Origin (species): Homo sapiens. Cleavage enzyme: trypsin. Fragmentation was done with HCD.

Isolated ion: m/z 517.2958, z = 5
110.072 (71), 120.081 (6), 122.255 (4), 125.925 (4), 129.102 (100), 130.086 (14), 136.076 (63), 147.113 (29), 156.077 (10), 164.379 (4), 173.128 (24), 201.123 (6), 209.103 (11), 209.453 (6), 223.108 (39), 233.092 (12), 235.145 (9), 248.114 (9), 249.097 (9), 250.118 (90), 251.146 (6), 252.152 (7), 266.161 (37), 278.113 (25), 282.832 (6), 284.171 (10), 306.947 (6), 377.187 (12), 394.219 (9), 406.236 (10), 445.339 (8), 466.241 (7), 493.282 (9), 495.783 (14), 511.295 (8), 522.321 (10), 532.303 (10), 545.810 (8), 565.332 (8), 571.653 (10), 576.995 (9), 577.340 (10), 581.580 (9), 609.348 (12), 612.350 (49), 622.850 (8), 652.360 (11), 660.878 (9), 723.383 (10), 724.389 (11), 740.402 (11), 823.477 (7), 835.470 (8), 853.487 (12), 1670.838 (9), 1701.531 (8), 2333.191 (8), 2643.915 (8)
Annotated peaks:
110.07	imm(H)
120.08	imm(F)
129.10	y(1)-18
130.09	y(1)-17
136.08	imm(Y)
147.11	y(1)
173.13	int. TV-28
201.12	int. TV
209.10	int. AH
250.12	a(2)
266.16	y(2)-18
278.11	b(2)
284.17	y(2)
377.19	b(3)
394.22	y(3)-18
466.24	int. TVQH
495.78	y(8)^2
511.30	y(4)
577.00	b(15)^3
612.35	y(5)
652.36	b(11)-17^2
660.88	b(11)^2
723.38	y(6)-17
724.39	y(6)-17 M+1
740.40	y(6)
835.47	y(7)-18
853.49	y(7)
Best match: NYVKQRKAFGKTVAHLQTVQHK picked at isotope +1
Conf.: 90%
Modified residues: none
Matched intensity: 71%
Cleavages seen: 10 of 21
Residues the ladder does not order: N1-Y2, K4-K11, T12-A14, V19-Q20